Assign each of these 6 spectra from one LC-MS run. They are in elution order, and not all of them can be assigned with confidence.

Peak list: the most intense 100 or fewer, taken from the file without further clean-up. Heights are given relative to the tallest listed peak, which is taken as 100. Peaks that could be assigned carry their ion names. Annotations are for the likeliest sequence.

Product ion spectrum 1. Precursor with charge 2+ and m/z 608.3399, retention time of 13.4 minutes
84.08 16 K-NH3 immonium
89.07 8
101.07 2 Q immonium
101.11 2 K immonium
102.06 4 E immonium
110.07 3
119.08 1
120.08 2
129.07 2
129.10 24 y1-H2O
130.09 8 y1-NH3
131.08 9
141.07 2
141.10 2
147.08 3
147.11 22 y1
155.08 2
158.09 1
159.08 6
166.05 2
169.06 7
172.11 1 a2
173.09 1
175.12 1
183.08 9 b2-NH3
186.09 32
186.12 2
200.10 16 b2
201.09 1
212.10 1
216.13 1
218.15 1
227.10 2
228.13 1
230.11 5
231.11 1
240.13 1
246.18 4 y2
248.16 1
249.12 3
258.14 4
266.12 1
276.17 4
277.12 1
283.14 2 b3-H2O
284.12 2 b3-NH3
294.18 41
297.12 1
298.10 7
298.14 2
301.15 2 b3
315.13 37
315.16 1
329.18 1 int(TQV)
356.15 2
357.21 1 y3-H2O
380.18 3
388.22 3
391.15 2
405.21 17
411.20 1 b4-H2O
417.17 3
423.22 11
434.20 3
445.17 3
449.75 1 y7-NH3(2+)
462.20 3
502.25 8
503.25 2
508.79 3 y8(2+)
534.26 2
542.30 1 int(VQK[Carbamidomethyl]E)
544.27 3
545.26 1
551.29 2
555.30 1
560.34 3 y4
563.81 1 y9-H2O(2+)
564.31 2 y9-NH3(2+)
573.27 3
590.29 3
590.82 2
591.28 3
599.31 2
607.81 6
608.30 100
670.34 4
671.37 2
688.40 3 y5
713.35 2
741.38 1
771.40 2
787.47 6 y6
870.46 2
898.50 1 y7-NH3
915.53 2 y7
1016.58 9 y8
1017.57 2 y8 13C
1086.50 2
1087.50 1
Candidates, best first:
  AQTQVQK[Carbamidomethyl]EVK | more likely than not

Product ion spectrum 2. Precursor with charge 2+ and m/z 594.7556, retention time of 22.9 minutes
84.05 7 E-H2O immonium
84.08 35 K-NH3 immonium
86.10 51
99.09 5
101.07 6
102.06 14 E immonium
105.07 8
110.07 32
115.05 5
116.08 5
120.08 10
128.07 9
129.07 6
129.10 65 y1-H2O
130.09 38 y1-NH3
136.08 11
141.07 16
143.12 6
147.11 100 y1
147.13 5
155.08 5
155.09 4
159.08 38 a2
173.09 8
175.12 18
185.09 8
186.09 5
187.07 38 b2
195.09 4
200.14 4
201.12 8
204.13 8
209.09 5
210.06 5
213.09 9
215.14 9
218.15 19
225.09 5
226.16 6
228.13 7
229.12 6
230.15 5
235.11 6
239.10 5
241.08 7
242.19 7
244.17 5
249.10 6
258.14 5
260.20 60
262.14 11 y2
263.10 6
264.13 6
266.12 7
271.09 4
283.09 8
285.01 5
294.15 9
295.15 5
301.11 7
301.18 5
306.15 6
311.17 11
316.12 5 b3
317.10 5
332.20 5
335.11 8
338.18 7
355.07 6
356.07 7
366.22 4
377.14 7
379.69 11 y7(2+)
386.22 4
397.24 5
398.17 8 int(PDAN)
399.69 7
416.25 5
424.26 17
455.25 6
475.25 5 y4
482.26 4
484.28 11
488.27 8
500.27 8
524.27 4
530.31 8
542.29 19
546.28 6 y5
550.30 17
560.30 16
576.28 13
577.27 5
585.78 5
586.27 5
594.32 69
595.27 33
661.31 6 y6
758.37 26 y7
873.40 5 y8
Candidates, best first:
  GEEDPDANVDK | almost certain

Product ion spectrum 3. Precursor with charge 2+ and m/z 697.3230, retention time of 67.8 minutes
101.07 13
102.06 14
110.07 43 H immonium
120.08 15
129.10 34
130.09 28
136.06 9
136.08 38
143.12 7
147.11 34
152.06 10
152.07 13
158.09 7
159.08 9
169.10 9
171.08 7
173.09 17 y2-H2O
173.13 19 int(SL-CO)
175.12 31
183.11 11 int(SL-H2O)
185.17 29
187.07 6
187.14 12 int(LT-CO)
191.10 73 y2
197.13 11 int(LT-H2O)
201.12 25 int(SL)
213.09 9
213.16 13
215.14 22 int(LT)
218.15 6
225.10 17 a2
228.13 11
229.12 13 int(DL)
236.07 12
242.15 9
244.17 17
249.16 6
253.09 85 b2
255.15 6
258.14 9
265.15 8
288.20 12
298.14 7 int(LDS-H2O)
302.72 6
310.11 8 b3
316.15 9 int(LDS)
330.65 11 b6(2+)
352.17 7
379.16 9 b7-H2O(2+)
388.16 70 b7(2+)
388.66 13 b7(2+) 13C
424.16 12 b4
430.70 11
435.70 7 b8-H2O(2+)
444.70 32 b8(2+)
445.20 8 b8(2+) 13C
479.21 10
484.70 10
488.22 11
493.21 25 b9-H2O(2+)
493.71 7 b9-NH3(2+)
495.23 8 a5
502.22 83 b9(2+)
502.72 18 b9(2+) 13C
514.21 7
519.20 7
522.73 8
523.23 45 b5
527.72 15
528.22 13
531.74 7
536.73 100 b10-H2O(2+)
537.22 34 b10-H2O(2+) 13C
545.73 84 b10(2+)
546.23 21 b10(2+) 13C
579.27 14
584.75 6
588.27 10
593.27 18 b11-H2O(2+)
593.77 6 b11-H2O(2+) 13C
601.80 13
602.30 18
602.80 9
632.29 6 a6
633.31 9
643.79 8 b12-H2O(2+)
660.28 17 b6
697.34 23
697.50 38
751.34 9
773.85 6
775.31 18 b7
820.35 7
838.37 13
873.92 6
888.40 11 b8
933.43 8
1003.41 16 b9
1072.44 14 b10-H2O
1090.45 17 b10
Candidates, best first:
  DHGNVHDLDSLTA | almost certain

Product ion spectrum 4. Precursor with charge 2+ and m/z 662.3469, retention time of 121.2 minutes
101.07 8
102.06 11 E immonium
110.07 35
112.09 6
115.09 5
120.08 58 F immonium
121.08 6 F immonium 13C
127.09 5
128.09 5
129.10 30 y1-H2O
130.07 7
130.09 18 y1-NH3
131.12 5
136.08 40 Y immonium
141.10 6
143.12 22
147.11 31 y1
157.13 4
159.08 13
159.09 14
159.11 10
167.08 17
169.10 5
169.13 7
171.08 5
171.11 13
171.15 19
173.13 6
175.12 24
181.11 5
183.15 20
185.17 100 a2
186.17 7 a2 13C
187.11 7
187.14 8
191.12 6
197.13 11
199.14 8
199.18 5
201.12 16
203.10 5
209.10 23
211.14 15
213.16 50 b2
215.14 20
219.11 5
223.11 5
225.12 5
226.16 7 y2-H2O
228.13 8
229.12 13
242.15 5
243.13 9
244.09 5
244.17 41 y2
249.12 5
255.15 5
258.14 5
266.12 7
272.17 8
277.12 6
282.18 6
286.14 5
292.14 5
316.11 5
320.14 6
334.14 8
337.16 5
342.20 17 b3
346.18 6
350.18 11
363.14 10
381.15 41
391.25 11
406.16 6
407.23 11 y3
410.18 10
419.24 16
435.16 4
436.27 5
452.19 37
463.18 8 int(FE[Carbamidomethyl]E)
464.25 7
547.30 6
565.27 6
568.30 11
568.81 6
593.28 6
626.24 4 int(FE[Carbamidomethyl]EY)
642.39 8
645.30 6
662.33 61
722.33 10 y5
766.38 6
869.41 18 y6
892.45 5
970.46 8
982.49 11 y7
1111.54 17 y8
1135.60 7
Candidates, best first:
  LVELFE[Carbamidomethyl]EYPK | more likely than not
  LVELFEE[Carbamidomethyl]YPK | less likely
Same sequence; the site is what is uncertain.

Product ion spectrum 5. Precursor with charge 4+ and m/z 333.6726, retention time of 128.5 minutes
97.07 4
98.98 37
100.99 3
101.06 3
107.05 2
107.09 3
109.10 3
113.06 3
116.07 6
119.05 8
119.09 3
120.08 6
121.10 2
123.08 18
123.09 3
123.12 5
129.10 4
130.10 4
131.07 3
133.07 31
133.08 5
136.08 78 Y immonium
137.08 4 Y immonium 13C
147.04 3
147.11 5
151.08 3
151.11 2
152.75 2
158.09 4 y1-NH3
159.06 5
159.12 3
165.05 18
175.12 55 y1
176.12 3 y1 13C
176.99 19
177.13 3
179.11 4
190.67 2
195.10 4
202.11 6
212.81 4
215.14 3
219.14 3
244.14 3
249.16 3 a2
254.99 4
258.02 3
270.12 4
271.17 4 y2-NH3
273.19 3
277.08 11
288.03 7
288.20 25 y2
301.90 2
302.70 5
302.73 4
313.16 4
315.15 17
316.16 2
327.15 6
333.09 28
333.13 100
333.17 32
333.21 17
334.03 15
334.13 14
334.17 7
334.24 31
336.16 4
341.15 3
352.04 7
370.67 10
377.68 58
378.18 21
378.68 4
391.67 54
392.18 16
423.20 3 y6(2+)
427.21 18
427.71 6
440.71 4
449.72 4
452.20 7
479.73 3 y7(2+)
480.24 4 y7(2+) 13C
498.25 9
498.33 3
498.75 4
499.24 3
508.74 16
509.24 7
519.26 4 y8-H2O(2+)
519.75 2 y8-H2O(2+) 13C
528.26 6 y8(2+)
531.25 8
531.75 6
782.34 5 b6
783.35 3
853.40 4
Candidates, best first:
  LYPLQEVYIR and a calcium ion in place of two protons (+37.947 Da), position not fixed by the fragments | highly likely

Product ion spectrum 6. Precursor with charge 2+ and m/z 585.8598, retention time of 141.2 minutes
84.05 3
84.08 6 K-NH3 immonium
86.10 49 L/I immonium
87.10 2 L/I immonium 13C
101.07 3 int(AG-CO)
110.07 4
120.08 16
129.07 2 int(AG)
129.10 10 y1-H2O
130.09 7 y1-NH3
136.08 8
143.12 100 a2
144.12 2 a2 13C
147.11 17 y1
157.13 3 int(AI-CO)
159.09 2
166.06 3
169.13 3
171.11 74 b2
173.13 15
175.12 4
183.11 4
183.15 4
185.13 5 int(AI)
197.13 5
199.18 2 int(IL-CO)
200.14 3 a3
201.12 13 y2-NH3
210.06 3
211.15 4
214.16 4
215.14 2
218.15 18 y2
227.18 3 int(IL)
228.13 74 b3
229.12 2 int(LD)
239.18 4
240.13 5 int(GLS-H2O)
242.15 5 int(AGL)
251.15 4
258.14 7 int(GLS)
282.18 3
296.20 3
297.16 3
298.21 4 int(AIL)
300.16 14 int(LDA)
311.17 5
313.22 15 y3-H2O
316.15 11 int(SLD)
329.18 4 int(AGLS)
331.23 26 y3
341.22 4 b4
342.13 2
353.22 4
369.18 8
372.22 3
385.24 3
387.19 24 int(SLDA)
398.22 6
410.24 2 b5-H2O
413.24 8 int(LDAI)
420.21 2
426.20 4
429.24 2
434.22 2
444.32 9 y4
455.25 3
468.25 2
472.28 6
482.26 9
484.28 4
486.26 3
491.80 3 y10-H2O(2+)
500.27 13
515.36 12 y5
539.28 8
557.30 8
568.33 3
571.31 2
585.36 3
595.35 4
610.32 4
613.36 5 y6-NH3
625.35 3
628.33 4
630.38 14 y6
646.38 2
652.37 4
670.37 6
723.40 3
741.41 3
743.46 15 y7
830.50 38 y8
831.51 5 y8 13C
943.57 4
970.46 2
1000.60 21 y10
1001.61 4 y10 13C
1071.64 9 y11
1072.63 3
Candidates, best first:
  VAGLSLDAILAK | almost certain

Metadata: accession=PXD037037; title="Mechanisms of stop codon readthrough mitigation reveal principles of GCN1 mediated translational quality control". The study's record names Caenorhabditis elegans and Homo sapiens. Enzymatic digestion was performed using trypsin. The fragmentation method was HCD, and the measurements were made on Q Exactive HF.